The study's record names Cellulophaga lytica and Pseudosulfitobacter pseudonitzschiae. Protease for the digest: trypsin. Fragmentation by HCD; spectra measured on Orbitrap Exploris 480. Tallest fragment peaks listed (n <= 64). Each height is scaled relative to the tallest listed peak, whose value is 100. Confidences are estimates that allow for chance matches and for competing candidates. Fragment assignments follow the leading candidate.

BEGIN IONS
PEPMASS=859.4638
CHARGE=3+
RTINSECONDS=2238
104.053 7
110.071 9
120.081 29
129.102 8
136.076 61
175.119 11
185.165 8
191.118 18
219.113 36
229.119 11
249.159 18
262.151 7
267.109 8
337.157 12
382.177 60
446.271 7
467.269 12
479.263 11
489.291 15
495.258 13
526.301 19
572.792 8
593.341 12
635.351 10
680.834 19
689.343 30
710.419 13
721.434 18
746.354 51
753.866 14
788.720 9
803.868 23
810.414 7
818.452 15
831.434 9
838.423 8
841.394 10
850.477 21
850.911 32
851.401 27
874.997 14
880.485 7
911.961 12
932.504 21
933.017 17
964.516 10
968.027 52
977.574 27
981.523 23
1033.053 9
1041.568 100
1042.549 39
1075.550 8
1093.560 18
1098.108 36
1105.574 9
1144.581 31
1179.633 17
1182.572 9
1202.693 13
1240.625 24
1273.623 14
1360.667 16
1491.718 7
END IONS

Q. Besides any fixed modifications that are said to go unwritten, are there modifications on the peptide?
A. The answer is no.

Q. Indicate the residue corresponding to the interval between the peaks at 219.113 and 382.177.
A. The residue matching the gap of 163.064 is tyrosine (Y), residue mass 163.063.

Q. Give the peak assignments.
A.
ion	m/z
y19²⁺	1041.568
immonium Y	136.076
b3	382.177
y18²⁺	968.027
b2	219.113
y20²⁺	1098.108
immonium F	120.081
y9	977.574
y17²⁺	932.504
y4	526.301
a2	191.118
y21²⁺	1179.633
y9²⁺	489.291
y15²⁺	818.452
y16²⁺	874.997
y12	1202.693
b4	495.258
y6	710.419
y12-NH3²⁺	593.341
a4	467.269
y19-NH3²⁺	1033.053
immonium H	110.071
internal HE	267.109
y1-H2O	129.102

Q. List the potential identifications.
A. FAYIFADINRYPGAPAVAIHEIK
How sure: 0.99
Further peaks fit a co-eluting peptide: IDMSEYMEKFAISR/2 at m/z 860.41, with y1 175.119, b2 229.119, y2 262.151, y4 446.271, y6 721.434, y7 850.477, y8 981.523, y9 1144.581, y10 1273.623